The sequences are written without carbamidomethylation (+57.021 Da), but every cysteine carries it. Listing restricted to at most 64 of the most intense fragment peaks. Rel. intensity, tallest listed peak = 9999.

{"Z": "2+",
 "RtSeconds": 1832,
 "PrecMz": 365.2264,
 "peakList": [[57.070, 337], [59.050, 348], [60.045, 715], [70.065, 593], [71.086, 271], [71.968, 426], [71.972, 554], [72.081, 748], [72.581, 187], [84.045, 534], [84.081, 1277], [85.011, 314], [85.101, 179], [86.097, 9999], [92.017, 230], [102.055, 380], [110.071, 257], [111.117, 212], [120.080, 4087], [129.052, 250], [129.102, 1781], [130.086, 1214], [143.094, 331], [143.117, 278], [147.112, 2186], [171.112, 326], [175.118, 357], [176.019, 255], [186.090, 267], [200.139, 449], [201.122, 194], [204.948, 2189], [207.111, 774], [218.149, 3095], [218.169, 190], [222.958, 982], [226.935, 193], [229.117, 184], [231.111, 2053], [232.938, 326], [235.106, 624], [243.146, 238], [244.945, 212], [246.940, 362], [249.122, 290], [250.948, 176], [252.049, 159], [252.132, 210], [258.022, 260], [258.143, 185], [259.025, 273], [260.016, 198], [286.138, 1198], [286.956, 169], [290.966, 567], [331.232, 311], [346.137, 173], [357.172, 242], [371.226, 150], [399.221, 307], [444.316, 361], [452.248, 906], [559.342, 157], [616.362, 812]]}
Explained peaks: 147.112 (y1 +K) | 218.149 (y2 +A) | 331.232 (y3 +L) | 444.316 (y4 +L) | 559.342 (y5 +D) | 616.362 (y6 +G) | 171.112 (b2 +LG) | 286.138 (b3 +D) | 399.221 (b4 +L) | 129.102 (y1-H2O) | 130.086 (y1-NH3) | 200.139 (y2-H2O) | 201.122 (y2-NH3) | 143.117 (a2) | 258.143 (a3) | 371.226 (a4) | 229.117 (int(DL)) | 84.081 (Imm-K-NH3) | 86.097 (Imm-L/I)
Putative IDs: {"LGDLLAK": 0.99}
Modified residues: none | Precursor error: -6.8 ppm | Intensity explained: 51% | Bonds covered: 6 of 6 | From protein: ATP-dependent Clp protease ATP-binding subunit ClpX (clpX, A0A0K2G6R0) | Species: Nitrospira moscoviensis | Residues whose order the peaks leave open: none

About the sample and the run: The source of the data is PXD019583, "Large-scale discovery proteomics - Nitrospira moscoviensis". Species: Nitrospira moscoviensis. Sample conditions: run type: fraction series; strain: M-1; genome: NZ_CP011801.1; material: cells; medium: NOB mineral salts medium with nitrite; setting: membrane bioreactor, steady state; extract: soluble protein fraction, high pH reversed-phase fractionated; fraction: high pH fraction 4. Enzyme: trypsin. Instrument | Q Exactive.